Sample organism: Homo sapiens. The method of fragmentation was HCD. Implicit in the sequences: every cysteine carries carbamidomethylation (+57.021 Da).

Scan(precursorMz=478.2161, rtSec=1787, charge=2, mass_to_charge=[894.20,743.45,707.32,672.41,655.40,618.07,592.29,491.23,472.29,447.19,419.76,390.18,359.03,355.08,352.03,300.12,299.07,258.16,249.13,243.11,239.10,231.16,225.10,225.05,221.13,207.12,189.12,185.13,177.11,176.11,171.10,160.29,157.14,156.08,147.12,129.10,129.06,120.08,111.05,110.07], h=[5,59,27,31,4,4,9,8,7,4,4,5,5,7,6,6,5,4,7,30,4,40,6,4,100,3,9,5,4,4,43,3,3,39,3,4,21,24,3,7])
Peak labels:
110.07 Imm-H
120.08 Imm-F
156.08 y1
221.13 a2
225.10 y2-H2O
243.11 y2
249.13 b2
390.18 y3
447.19 b4-H2O
491.23 y4
592.29 y5
707.32 y6
Proposed peptides: {"TFDTTFSH": 0.99}
Elemental formula: C43H58N10O15
Calculated mass: 954.4083 Da
Intensity explained: 47%
Bonds covered: 6 of 7
Protein match: Nuclear receptor subfamily 1 group I member 2 (NR1I2, O75469)
Measured neutral mass: 954.418 Da